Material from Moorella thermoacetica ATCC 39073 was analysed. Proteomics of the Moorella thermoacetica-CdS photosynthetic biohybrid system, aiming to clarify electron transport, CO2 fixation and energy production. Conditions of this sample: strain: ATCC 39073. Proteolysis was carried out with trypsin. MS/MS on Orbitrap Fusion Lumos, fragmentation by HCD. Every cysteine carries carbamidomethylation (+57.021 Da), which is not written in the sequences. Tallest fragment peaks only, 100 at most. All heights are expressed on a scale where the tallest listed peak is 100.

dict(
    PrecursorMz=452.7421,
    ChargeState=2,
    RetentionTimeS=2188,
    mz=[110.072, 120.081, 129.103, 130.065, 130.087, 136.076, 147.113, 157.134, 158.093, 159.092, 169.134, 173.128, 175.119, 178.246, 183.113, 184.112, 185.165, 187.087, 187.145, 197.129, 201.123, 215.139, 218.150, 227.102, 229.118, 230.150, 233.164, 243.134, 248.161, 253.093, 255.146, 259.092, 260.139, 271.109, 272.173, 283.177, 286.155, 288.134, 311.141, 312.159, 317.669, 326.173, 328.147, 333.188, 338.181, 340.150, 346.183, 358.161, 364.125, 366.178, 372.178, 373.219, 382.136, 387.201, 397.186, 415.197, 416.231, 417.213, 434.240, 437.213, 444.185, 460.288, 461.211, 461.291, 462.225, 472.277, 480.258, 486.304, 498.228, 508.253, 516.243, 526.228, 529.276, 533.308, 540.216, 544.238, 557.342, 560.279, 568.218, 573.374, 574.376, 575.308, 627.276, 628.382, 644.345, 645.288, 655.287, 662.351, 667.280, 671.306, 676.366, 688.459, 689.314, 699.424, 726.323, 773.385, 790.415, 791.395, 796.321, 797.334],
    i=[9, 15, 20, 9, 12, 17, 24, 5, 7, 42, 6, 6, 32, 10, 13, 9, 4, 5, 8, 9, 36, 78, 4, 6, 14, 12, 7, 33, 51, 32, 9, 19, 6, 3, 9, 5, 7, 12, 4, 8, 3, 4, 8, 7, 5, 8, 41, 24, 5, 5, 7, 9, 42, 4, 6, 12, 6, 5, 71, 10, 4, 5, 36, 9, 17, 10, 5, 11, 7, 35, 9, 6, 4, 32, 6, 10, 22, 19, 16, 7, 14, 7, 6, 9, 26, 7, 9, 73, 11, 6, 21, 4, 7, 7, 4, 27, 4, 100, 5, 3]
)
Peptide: IEEVWTK, high
PTMs: none
Elemental formula: C42H65N9O13
Precursor mass error: -0.6 ppm
Intensity explained: 45%
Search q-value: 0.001
Interpreted peaks:
- y1, 147.113
- y2, 248.161
- y3, 434.240
- y4, 533.308
- y5, 662.351
- y6, 791.395
- b2, 243.134
- b3, 372.178
- y1-H2O, 129.103
- y1-NH3, 130.087
- y2-H2O, 230.150
- y3-H2O, 416.231
- y3-NH3, 417.213
- y5-H2O, 644.345
- y6-H2O, 773.385
- a2, 215.139
- int EEV-H2O, 340.150
- int EEV, 358.161
- int VWT, 387.201
- int EVW-H2O, 397.186
- int EVW, 415.197
- int EVWT, 516.243
- int EEVW, 544.238
- imm. W, 159.092
Looks chimeric with: HDLAAM(+15.99)AAAITPR/3 at m/z 451.90, with y1 175.119, b2 253.093, y2 272.173, b3 366.178, y3 373.219, b4 437.213, y4 486.304, b5 508.253, y5 557.342, y6 628.382, b6 655.287, b7 726.323